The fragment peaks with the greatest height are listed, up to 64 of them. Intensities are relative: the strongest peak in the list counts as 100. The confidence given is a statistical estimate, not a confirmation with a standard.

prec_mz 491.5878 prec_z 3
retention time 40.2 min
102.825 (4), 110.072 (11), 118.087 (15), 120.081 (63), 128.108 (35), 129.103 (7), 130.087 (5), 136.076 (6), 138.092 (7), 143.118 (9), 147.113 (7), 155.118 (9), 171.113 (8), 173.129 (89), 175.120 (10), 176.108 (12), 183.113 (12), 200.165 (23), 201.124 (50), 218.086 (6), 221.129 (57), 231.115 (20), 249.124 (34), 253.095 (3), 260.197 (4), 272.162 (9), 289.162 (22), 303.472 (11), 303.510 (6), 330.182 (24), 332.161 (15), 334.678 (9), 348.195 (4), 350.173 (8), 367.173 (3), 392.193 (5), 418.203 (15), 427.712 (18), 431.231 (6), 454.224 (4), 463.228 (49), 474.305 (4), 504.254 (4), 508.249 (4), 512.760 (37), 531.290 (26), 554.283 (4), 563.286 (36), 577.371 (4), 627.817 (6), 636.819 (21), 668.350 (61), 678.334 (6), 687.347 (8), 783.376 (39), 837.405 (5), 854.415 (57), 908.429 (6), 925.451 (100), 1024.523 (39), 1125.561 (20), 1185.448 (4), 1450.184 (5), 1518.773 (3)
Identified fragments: 110.072 immonium H, 120.081 immonium F, 143.118 int(VA-CO), 171.113 int(VA), 173.129 a2, 175.120 y1, 183.113 b2-H2O, 201.124 b2, 221.129 int(TF-CO), 231.115 int(TF-H2O), 249.124 int(TF), 253.095 int(DH), 272.162 int(TVA), 289.162 y2, 330.182 b3-H2O, 332.161 int(TFT-H2O), 334.678 y5++, 348.195 b3, 350.173 int(TFT), 392.193 y6++, 418.203 y3, 427.712 y7++, 431.231 b4-H2O, 454.224 y8-H2O++, 463.228 y8++, 504.254 y9-NH3++, 512.760 y9++, 531.290 y4, 554.283 y10-H2O++, 563.286 y10++, 627.817 y11-H2O++, 636.819 y11++, 668.350 y5, 678.334 y12-H2O++, 687.347 y12++, 783.376 y6, 854.415 y7, 908.429 y8-NH3, 925.451 y8, 1024.523 y9, 1125.561 y10
Interpretation: VTFTVAADHLENR
Estimated confidence: 99%
Mods: none
Elemental formula: C64H101N19O21
Theoretical neutral mass: 1471.7419 Da
Mass error: -0.3 ppm
Intensity explained: 84%
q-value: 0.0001
Order not fixed by the main ion series: none

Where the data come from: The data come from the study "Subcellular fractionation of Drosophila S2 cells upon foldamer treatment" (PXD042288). The sample was taken from Drosophila melanogaster. Sample conditions: material: cultured cells; medium: Schneider's Drosophila medium; time: 48 h. Protease: trypsin. Acquisition details: instrument Q Exactive HF, fragmentation HCD.